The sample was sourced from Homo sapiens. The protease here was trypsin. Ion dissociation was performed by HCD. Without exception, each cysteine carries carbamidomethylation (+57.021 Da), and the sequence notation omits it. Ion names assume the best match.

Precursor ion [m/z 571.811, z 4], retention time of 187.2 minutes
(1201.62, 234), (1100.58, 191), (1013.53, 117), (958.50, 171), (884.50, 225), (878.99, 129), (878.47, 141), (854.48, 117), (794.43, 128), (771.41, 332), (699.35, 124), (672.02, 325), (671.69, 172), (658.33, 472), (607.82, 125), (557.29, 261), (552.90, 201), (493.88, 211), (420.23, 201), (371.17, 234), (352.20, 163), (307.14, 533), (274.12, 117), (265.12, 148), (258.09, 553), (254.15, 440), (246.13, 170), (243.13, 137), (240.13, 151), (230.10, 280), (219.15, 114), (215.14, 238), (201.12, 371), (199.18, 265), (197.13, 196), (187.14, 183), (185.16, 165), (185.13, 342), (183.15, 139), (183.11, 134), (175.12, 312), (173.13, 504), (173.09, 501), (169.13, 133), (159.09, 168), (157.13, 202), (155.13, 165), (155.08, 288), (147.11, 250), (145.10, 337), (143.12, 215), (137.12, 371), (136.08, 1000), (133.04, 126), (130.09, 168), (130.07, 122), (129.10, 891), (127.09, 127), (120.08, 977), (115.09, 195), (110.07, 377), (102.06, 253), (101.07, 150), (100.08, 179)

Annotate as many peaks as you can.
- y1-H2O, 129.10
- y2, 307.14
- b2, 173.09
- y5, 658.33
- b3-H2O, 254.15
- H immonium, 110.07
- a2, 145.10
- y6, 771.41
- y17+++ iso1, 672.02
- b2-H2O, 155.08
- y4, 557.29
- E immonium, 102.06
- y1, 147.11
- PCL internal, 371.17
- y10, 1201.62
- y7, 884.50
- y3, 420.23
- y9, 1100.58
- y17+++, 671.69
- y16++, 958.50
- y1-NH3, 130.09
- ITH internal, 352.20
- C(cam) immonium, 133.04
- PCLAEK internal, 699.35

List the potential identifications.
- ATVPCLAEKLTSELITHICK - high, 99%

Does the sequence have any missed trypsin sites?
1 found, after K9.

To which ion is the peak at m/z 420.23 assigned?
m/z 420.23, ion y3, the last 3 residues (ICK), charge 1+.